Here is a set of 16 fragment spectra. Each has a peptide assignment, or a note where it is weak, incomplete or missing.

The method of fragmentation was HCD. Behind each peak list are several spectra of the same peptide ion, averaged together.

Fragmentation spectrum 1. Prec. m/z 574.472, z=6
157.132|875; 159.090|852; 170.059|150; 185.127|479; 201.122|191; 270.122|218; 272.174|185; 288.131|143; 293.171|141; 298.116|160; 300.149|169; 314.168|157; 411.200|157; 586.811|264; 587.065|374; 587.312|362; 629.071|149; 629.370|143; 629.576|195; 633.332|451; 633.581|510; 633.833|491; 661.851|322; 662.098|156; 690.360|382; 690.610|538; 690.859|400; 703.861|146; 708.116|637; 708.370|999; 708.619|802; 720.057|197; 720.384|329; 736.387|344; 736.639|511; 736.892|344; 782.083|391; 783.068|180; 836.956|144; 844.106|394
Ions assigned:
157.132  a2+
159.090  imm. W
185.127  b2+
272.174  y5-H2O++
300.149  int LAD
314.168  b3+
629.370  y11++
720.057  y18+++
720.384  y18+++ M+1
782.083  y19+++
844.106  y20+++
Candidate sequences:
- ALEWLADIWWDDKKHYNPSLKDRLTISK (prob. 60%)

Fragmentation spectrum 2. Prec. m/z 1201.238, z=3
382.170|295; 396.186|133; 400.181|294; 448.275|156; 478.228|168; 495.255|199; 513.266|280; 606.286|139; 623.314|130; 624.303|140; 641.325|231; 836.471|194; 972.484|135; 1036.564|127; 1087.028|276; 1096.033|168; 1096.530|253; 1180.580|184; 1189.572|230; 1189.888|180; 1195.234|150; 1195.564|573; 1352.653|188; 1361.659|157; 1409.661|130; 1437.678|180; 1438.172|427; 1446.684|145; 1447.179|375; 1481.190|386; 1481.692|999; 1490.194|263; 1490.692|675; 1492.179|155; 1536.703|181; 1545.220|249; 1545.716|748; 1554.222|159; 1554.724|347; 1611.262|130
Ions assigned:
382.170  b4-H2O+
400.181  b4+
448.275  y4+
495.255  b5-H2O+
513.266  b5+
623.314  b6-H2O+
624.303  b6-NH3+
641.325  b6+
836.471  y8+
1087.028  y20++
1195.234  prec-H2O+++
1195.564  prec-NH3+++
1437.678  y27++
1438.172  y27++ M+1
1481.190  y28++
1481.692  y28++ M+1
1536.703  y29-NH3++
1545.220  y29++
1545.716  y29++ M+1
Candidate sequences:
- VDNALQSGNSQESVTEQDSKD(-h2o)STYSLSSTLTLSK (prob. 25%)
- VDNALQSGNSQESVTEQD(-h2o)SKDSTYSLSSTLTLSK (prob. 20%)
- VD(-h2o)NALQSGNSQESVTEQDSKDSTYSLSSTLTLSK (prob. 5%)

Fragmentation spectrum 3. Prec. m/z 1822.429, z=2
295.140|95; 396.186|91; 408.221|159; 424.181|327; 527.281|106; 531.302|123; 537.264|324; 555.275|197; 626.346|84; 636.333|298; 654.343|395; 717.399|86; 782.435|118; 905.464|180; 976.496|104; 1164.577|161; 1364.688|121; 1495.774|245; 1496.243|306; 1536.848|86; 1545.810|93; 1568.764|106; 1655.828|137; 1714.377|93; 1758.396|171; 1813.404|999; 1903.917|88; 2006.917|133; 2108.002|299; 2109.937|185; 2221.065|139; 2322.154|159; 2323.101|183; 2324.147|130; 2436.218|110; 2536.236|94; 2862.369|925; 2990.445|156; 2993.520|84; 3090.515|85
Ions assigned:
424.181  b5-H2O+
527.281  a6+
531.302  y4+
537.264  b6-H2O+
555.275  b6+
626.346  a7+
636.333  b7-H2O+
654.343  b7+
717.399  y6+
782.435  b8+
905.464  y8+
976.496  y9+
1164.577  y11+
1364.688  y13+
1495.774  y28++
1536.848  b15+
1568.764  y15+
1655.828  y16+
1714.377  y33++
1813.404  prec-H2O++
1903.917  y18+
2006.917  y19+
2108.002  y20+
2221.065  y21+
2322.154  y22+
2536.236  y24+
2862.369  y27+
2990.445  y28+
Candidate sequences:
- ESGPALVKPTQTLTLTCTFSGFSLSTAGMSVGWIR (prob. 99%)

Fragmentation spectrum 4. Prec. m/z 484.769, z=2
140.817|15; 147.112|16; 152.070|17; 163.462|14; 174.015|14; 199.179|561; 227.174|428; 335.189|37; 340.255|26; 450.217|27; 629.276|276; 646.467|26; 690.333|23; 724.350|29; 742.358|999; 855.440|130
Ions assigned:
199.179  a2+
227.174  b2+
340.255  b3+
629.276  y5+
724.350  y6-H2O+
742.358  y6+
855.440  y7+
Candidate sequences:
- LLIYDTSK(ox) (prob. 90%)

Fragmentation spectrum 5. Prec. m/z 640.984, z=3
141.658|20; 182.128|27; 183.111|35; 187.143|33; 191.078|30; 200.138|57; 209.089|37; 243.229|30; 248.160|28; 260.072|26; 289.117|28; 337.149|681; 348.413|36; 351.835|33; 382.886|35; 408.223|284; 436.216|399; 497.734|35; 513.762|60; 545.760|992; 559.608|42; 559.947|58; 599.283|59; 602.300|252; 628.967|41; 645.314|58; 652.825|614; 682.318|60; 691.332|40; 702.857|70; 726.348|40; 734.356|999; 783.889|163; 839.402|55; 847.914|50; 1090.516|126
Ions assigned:
209.089  b2-H2O+
248.160  y2+
337.149  b3-H2O+
436.216  b4-H2O+
513.762  y9-CH4SO++
545.760  y9++
599.283  b5-H2O+
602.300  y10++
652.825  y11++
734.356  y12++
783.889  y13++
839.402  y14-NH3++
847.914  y14++
1090.516  y9+
Candidate sequences:
- EPQVYTLPPSREEM(ox)TK (prob. 80%)

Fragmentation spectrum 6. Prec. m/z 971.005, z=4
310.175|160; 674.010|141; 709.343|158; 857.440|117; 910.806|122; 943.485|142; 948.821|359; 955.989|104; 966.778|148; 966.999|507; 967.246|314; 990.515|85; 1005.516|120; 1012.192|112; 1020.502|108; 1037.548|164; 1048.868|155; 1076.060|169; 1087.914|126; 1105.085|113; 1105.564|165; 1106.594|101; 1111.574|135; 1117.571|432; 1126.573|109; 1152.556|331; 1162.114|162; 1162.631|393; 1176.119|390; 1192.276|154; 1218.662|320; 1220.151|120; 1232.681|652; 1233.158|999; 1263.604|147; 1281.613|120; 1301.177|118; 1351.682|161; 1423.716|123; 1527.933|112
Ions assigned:
310.175  y2+
709.343  y11++
857.440  y14-NH3++
948.821  b24+++
1020.502  y8-NH3+
1037.548  y8+
1076.060  b18++
1105.564  b28+++
1117.571  b19-H2O++
1126.573  b19++
1152.556  y9+
1176.119  b20++
1263.604  y10-NH3+
1301.177  b22++
Candidate sequences:
- TKPREEQYNSTYRVVSVLTVLHQDWLNGKEYK (prob. 90%)

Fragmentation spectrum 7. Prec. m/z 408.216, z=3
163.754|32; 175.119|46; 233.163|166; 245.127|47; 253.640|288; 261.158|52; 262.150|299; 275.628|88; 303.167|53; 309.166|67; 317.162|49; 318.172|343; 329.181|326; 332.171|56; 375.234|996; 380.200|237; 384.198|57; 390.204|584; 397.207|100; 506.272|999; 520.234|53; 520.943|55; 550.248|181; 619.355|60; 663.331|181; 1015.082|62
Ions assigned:
175.119  y1+
245.127  int LM
253.640  y4++
262.150  y2+
375.234  y3+
506.272  y4+
619.355  y5+
Candidate sequences:
- PK(hex)DTLMISR (prob. 99%)

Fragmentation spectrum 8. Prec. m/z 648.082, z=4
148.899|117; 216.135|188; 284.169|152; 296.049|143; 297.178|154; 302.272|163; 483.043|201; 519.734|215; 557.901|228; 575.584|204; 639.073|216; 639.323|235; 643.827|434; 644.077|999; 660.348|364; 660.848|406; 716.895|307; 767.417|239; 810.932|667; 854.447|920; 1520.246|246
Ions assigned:
216.135  b2+
284.169  y2+
519.734  b10-H2O++
643.827  prec-NH3++++
644.077  prec-NH3++++ M+1
660.348  y11++
660.848  y11++ M+1
716.895  y12++
767.417  y13++
810.932  y14++
854.447  y15++
Candidate sequences:
- SKDSTYSLSSTLTLSKADYEKHK (prob. 90%)

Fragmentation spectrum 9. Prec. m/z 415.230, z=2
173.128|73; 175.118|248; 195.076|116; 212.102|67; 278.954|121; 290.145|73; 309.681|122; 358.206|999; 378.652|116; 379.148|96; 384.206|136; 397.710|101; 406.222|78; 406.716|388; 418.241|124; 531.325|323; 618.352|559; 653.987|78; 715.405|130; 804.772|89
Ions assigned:
175.118  y1+
195.076  b2-NH3+
212.102  b2+
290.145  y2+
309.681  y5++
358.206  y6++
406.222  prec-H2O++
406.716  prec-NH3++
418.241  y3+
531.325  y4+
618.352  y5+
715.405  y6+
Candidate sequences:
- NPSLKDR (prob. 99%)

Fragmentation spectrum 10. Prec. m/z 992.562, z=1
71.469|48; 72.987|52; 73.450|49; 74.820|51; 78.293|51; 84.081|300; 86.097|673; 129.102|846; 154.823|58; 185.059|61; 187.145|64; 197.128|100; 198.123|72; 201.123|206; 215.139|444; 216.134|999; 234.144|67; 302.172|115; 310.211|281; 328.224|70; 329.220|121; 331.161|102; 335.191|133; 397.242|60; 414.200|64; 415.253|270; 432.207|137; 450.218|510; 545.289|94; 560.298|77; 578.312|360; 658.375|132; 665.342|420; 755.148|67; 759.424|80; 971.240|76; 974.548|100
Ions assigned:
84.081  imm. K-NH3
86.097  imm. L/I
129.102  y1-H2O+
187.145  a2+
201.123  int IS
215.139  b2+
216.134  y2-H2O+
234.144  y2+
302.172  int TIS
328.224  b3+
329.220  int ISK
331.161  int SKD
335.191  y3+
397.242  b4-H2O+
415.253  b4+
432.207  y4-H2O+
450.218  y4+
560.298  y5-H2O+
578.312  y5+
658.375  b6+
665.342  y6+
759.424  b7+
974.548  prec-H2O+
Candidate sequences:
- LTISKDTSK (prob. 99%)

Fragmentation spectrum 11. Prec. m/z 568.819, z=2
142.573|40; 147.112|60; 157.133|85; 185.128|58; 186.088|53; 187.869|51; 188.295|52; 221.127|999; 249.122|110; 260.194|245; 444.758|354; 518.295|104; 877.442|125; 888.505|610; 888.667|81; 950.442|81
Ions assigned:
147.112  y1+
221.127  a2+
249.122  b2+
260.194  y2+
444.758  y9++
518.295  y10++
877.442  b9+
888.505  y9+
Candidate sequences:
- TFGGGTKVEIK (prob. 90%)

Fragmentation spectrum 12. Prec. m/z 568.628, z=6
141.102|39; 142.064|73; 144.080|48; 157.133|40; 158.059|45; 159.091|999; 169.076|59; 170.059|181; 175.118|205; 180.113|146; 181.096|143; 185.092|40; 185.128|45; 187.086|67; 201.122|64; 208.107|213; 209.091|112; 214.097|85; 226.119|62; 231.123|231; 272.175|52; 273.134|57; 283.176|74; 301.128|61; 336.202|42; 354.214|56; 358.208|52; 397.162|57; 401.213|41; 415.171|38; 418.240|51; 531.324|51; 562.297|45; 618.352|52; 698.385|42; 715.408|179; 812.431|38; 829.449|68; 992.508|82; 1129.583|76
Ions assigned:
157.133  int AL-CO
159.091  imm. W
175.118  y1+
185.092  int PS
185.128  int AL
201.122  int SL
208.107  b2-H2O+
209.091  b2-NH3+
226.119  b2+
273.134  int HY-CO
283.176  int PGK
301.128  int HY
354.214  int PGKA
358.208  y6++
401.213  y3-NH3+
415.171  int HYN
418.240  y3+
531.324  y4+
562.297  b6-NH3+
618.352  y5+
698.385  y6-NH3+
715.408  y6+
812.431  y7-NH3+
829.449  y7+
992.508  y8+
1129.583  y9+
Candidate sequences:
- QPPGKALEWLADIWWDDKKHYNPSLKDR (prob. 90%)

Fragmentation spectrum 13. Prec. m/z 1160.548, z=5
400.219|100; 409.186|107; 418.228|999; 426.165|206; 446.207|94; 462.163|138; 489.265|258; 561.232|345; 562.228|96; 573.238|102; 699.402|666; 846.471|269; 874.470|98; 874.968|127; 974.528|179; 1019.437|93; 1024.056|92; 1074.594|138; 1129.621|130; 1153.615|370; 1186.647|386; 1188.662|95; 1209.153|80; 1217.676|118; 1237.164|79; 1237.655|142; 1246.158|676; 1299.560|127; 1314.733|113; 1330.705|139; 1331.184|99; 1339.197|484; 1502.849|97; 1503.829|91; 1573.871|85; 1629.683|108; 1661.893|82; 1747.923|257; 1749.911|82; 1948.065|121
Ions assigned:
400.219  y4-H2O+
409.186  int FNF
418.228  y4+
426.165  int YFD
446.207  b4+
462.163  int TNMD
489.265  y5+
561.232  b5+
562.228  b5+ M+1
573.238  int FYFD
699.402  y7+
846.471  y8+
874.470  y18++
874.968  y18++ M+1
974.528  y20++
1024.056  y21++
1074.594  y22++
1129.621  y11+
1153.615  y24++
1186.647  y12+
1209.153  y25-NH3++
1237.164  y26-H2O++
1237.655  y26-NH3++
1246.158  y26++
1299.560  b22++
1314.733  y13+
1330.705  y27-NH3++
1339.197  y27++
1502.849  y15+
1503.829  y15+ M+1
1573.871  y16+
1747.923  y18+
1948.065  y20+
Candidate sequences:
- VTNMDPADTATYYC(cam)ARDMIFNFYFDVWGQGTTVTVSSASTKGPSVFPLAPSSK (prob. 90%)

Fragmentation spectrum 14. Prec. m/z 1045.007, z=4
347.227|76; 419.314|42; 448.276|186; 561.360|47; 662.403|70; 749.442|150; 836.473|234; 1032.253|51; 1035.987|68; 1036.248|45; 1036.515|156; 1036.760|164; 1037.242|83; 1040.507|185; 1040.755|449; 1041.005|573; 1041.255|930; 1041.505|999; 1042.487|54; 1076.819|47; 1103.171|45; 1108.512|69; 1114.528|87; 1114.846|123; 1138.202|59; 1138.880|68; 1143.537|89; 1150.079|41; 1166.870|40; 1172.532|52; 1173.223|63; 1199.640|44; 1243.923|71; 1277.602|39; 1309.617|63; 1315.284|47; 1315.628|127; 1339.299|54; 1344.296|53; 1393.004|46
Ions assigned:
347.227  y3+
448.276  y4+
561.360  y5+
662.403  y6+
749.442  y7+
836.473  y8+
1035.987  b19-NH3++
1040.507  prec-H2O++++
1040.755  prec-NH3++++
1041.005  prec-NH3++++ M+1
1041.255  prec-NH3++++ M+2
1041.505  prec-NH3++++ M+3
1076.819  b29+++
1114.528  b30+++
1114.846  b30+++ M+1
1143.537  b31+++
1172.532  b32+++
1199.640  y11+
1243.923  b34+++
1277.602  b35+++
1315.284  b36+++
1315.628  b36+++ M+1
1344.296  b37+++
1393.004  prec+++
Candidate sequences:
- VQW(ox)KVDNALQSGNSQESVTEQDSKDSTYSLSSTLTLSK (prob. 90%)

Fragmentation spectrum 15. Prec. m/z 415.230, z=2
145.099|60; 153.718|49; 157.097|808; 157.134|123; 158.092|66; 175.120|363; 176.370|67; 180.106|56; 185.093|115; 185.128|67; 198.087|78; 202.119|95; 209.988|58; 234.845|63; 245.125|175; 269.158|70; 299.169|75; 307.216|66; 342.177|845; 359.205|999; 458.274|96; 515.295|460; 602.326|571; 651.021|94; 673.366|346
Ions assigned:
157.097  b1+
158.092  y1-NH3+
175.120  y1+
185.093  int PS
245.125  y2-NH3+
342.177  y3-NH3+
359.205  y3+
458.274  y4+
515.295  y5+
602.326  y6+
673.366  y7+
Candidate sequences:
- (carb)-LASGVPSR (prob. 99%)

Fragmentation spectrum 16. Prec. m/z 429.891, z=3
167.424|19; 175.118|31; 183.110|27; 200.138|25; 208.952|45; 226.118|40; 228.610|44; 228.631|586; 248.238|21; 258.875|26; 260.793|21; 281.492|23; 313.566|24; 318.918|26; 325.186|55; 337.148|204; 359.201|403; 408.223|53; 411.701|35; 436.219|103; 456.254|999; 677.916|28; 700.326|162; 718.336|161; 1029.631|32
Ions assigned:
175.118  y1+
228.631  y4++
359.201  y3+
408.223  y7-H2O++
456.254  y4+
Candidate sequences:
- EPQ(deam)VYTLPPSR (prob. 75%)